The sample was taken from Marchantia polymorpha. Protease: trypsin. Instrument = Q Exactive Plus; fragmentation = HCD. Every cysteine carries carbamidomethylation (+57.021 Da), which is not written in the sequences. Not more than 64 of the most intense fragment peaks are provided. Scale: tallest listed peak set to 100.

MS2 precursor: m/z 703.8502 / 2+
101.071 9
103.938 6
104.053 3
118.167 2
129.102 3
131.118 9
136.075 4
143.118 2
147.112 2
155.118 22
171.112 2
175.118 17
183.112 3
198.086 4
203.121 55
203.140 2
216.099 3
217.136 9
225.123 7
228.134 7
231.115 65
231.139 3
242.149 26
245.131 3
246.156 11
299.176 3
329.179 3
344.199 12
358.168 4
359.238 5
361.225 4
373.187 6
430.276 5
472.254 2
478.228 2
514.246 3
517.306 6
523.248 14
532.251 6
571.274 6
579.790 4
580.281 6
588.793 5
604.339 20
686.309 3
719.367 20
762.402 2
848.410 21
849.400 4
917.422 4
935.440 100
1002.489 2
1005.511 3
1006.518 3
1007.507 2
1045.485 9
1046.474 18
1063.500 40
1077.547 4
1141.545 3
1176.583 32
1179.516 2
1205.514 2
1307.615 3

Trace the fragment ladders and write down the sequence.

The precursor sits at m/z 703.8502 with charge 2+, so the neutral mass is 1405.686 Da.

y ladder, read from the C-terminal end, beginning with water plus a proton (19.018):
y1 175.118: +156.100 = R
y2 246.156: +71.038 = A
y3 359.238: +113.082 = L/I
y4 430.276: +71.038 = A
y5 517.306: +87.030 = S
y6 604.339: +87.033 = S
y7 719.367: +115.028 = D
y8 848.410: +129.043 = E
y9 935.440: +87.030 = S
y10 1063.500: +128.060 = Q
y11 1176.583: +113.083 = L/I
y12 1307.615: +131.032 = M
Difference between MH+ and the last y ion: 99.08 = V

We read the b series from the N-terminus, starting from a proton (1.007):
b2 231.115: +230.108 = possibly E + T, or M + V (order not shown)
b3 344.199: +113.084 = L/I
b4 472.254: +128.055 = Q

The peptide that matches is VMLQSEDSSALAR, with a calculated mass of 1405.687 Da. Telling L from I takes more than these masses.

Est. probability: 99%
Ions assigned: 175.12 -> y1 +R, 246.16 -> y2 +A, 359.24 -> y3 +L, 430.28 -> y4 +A, 517.31 -> y5 +S, 604.34 -> y6 +S, 719.37 -> y7 +D, 848.41 -> y8 +E, 935.44 -> y9 +S, 1063.50 -> y10 +Q, 532.25 -> y10 2+, 1176.58 -> y11 +L, 588.79 -> y11 2+, 1307.62 -> y12 +M, 231.12 -> b2 +VM, 344.20 -> b3 +L, 472.25 -> b4 +Q, 917.42 -> y9-H2O, 1045.49 -> y10-H2O, 1046.47 -> y10-NH3, 523.25 -> y10-H2O 2+, 579.79 -> y11-H2O 2+, 580.28 -> y11-NH3 2+, 203.12 -> a2, 198.09 -> internal QS-H2O, 216.10 -> internal QS, 217.14 -> internal ML-CO, 242.15 -> internal LQ, 245.13 -> internal ML, 329.18 -> internal LQS, 373.19 -> internal MLQ, 101.07 -> immonium Q, 104.05 -> immonium M